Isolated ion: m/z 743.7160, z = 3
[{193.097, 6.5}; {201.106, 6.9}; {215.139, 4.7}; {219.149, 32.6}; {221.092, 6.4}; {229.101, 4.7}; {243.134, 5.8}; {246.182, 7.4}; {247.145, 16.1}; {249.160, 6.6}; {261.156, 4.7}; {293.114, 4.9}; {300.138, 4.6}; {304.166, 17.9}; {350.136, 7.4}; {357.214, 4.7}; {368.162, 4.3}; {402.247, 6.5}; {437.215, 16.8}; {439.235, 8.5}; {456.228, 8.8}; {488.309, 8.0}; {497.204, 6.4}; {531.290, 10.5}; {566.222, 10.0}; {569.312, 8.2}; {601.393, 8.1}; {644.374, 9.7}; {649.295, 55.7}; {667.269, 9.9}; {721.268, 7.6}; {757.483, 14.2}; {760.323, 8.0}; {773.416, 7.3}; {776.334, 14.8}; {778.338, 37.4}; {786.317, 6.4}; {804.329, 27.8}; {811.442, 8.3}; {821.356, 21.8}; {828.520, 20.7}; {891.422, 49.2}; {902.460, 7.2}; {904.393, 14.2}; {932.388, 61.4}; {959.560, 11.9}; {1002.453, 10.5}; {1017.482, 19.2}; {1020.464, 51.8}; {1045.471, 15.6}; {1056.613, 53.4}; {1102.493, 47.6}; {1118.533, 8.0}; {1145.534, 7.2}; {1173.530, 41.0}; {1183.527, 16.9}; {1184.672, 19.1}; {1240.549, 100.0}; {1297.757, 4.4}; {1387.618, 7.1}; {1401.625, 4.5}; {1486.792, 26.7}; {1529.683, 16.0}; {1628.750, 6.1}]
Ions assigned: 246.182 is y_2 +VK, 488.309 is y_4 +IE, 601.393 is y_5 +I, 757.483 is y_7 +GV, 828.520 is y_8 +A, 959.560 is y_9 +M, 1056.613 is y_10 +P, 1184.672 is y_12 +GA, 1297.757 is y_13 +I, 566.222 is b_5, 667.269 is b_6 +T, 804.329 is b_7 +H, 932.388 is b_8 +Q, 1045.471 is b_9 +I, 1102.493 is b_10 +G, 1173.530 is b_11 +A, 1401.625 is b_13 +PM, 1529.683 is b_15 +AG, 1628.750 is b_16 +V, 357.214 is y_3-H2O, 786.317 is b_7-H2O, 776.334 is a_7, 904.393 is a_8, 1017.482 is a_9, 1145.534 is a_11, 300.138 is int. APM, 456.228 is int. PMAGV, 569.312 is int. PMAGVI
Putative peptide: [Formyl]-ADVHDTHQIGAPMAGVIIEVK (80%)
Precursor neutral mass: 2228.126 Da

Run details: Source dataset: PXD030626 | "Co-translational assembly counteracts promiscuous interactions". In terms of species, the sample is from Saccharomyces cerevisiae. Experimental condition: material: affinity pull-down eluate. Proteins were digested with trypsin. Data were collected on Orbitrap Fusion Lumos. Charge deconvolution was applied to those fragments whose charge was readable.